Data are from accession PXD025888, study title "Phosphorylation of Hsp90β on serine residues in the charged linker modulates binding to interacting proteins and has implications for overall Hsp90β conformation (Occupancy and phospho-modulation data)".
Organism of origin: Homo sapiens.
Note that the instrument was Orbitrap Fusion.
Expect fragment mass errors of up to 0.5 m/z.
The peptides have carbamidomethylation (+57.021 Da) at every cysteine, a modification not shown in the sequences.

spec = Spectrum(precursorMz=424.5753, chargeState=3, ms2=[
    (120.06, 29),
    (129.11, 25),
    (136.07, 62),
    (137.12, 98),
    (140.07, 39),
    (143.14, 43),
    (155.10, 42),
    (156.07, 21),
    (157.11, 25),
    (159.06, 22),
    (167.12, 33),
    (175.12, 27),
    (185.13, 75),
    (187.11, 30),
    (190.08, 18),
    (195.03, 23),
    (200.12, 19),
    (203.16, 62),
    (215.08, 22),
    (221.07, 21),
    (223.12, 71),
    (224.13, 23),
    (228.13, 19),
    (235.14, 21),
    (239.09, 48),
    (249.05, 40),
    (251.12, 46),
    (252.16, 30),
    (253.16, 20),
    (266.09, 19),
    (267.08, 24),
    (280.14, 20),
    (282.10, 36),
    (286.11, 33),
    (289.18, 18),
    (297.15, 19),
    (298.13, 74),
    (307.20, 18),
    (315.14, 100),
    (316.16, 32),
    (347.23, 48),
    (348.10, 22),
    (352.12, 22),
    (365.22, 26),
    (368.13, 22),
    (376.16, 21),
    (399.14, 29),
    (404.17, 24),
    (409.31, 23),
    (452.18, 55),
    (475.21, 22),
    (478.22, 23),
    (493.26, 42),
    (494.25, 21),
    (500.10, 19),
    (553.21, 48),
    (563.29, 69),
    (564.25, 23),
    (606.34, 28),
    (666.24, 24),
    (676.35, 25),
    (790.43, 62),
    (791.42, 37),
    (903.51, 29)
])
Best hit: K[Label:13C(6)15N(2)]AVDALLTHCK[Label:13C(6)15N(2)]
Probability correct: 99%
Modifications: a heavy SILAC label on K1 and a heavy SILAC label on K11; Chemical formula: C42[13C]12H94N12[15N]4O16S; Calculated monoisotopic mass: 1270.7038 Da; Backbone bonds with an ion: 7 of 10; Source protein: Ribosomal L1 domain-containing protein 1 (RSL1D1, O76021); Protein positions: 38-48; Precursor neutral mass: 1270.704 Da; Order taken from the database: K1-V3, D4-A5
Annotation: 137.12 is y1-H2O; 155.10 is y1; 190.08 is b2-H2O; 223.12 is y5+++; 289.18 is b3-H2O; 297.15 is y2-H2O; 307.20 is b3; 315.14 is y2; 404.17 is b4-H2O; 452.18 is y3; 493.26 is b5; 553.21 is y4; 606.34 is b6; 666.24 is y5